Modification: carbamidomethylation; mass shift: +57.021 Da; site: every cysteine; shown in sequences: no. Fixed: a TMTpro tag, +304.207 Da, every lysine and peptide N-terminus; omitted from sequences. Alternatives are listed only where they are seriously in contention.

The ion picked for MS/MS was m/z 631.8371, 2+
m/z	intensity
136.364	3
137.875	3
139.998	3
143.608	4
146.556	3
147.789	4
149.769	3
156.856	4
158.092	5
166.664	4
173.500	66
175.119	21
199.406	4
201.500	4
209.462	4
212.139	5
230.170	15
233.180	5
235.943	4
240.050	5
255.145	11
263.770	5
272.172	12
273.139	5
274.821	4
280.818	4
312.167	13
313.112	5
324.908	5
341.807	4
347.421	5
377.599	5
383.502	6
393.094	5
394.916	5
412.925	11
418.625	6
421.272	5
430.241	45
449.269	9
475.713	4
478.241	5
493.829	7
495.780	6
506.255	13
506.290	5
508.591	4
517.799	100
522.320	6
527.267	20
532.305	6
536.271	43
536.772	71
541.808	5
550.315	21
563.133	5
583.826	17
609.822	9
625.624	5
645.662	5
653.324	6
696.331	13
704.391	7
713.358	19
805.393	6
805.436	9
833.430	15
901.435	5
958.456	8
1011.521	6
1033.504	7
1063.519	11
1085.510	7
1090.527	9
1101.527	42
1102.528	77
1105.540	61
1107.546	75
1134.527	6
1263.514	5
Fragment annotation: y1-NH3 158.092, y1 175.119, y2-NH3 255.145, y2 272.172, y3-NH3 312.167, a2 421.272, y4 430.241, b2 449.269, a3 522.320, b3-H2O 532.305, b3 550.315, y7-NH3 696.331, b5 704.391, y7 713.358, a6 805.436, b6 833.430, y9 901.435
Leading candidate: GSTPGETGPR
Estimated probability: 0.99
Lower-ranked matches: none
Chemical formula: C46[13C]7H88N14[15N]2O19
Calculated mass: 1261.6587 Da
Bonds covered: 7 of 9
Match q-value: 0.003

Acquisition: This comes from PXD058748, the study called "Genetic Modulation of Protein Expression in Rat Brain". The sample comes from Rattus norvegicus. Experimental condition: material: whole brain. The protease used was trypsin. Note that the data were acquired on Orbitrap Fusion with HCD fragmentation.